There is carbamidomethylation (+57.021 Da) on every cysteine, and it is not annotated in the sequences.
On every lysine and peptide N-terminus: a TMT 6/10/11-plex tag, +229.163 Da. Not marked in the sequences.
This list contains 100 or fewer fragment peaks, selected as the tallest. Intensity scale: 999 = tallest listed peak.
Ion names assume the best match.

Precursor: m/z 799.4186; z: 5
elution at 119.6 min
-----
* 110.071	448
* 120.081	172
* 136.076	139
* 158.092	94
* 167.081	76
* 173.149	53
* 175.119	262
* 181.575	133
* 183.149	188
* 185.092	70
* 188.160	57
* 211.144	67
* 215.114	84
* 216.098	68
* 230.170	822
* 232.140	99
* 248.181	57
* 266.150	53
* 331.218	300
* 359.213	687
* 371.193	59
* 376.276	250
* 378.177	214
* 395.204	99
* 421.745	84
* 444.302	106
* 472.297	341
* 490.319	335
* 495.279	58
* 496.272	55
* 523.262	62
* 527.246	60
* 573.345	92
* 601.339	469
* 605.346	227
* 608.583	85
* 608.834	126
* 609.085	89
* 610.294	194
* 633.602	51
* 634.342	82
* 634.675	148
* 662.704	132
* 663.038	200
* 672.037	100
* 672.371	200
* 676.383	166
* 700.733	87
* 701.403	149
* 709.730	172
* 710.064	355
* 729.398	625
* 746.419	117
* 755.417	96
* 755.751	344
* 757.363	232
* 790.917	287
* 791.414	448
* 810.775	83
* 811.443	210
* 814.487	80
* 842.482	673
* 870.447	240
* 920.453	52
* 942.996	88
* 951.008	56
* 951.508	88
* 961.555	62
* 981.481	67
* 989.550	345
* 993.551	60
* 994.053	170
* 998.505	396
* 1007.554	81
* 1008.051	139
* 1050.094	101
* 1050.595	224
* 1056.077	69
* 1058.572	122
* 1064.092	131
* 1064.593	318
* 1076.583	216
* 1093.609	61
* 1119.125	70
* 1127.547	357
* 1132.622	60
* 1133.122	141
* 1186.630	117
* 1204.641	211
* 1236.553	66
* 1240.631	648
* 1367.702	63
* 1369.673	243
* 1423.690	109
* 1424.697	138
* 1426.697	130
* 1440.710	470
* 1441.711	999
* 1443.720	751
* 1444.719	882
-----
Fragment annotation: 376.28 y1 +K, 490.32 y2 +N, 605.35 y3 +D, 676.38 y4 +A, 791.41 y5 +D, 920.45 y6 +E, 1236.55 y9 +SND, 472.30 b2 +LE, 672.37 b4 +AE, 951.01 b14++, 634.34 b14+++, 1007.55 b15++ +L, 672.04 b15+++, 1064.09 b16++ +L, 709.73 b16+++, 1132.62 b17++ +H, 755.42 b17+++, 811.44 b5-NH3, 444.30 a2, 110.07 immonium H, 120.08 immonium F, 230.17 tag ion, 634.68 b14+++ M+1, 710.06 b16+++ M+1, 951.51 b14++ M+1, 1008.05 b15++ M+1, 1064.59 b16++ M+1, 1133.12 b17++ M+1
Sequence: LEAERFENLREIGNLLHPSVPISNDEDADNK
Confidence: highly likely
Modified residues: only the fixed ones
Chemical formula: C167[13C]8H280N46[15N]2O58
Monoisotopic mass: 3992.0645 Da
Matched intensity: 28%
Bond coverage: 13 of 30
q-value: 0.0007
Protein: Serine--tRNA ligase, cytoplasmic (Sars1, P26638)
Species: Mus musculus
Likely co-fragmented peptide: ELEQLFSQYGR/2 at m/z 799.92, with 175.12 y1, 232.14 y2, 395.20 y3, 523.26 y4, 601.34 b3, 610.29 y5, 729.40 b4, 757.36 y6, 842.48 b5, 870.45 y7, 989.55 b6, 998.51 y8, 1076.58 b7, 1127.55 y9, 1204.64 b8, 1240.63 y10, 1367.70 b9

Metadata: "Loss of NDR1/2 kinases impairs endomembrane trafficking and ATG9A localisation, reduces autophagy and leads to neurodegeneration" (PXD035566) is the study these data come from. The origin of the sample is Mus musculus. Recorded for this sample: strain: C57BL/6J background; material: hippocampus; time: postnatal day 20; extract: total proteome (phospho-enrichment flow-through), high-pH reversed-phase fraction; tmt mix: 5 control and 5 Ndr1/2 double knockout hippocampi; fraction: high-pH fraction 4. The protease here was trypsin. The instrument was Orbitrap Eclipse, and the fragmentation method was HCD.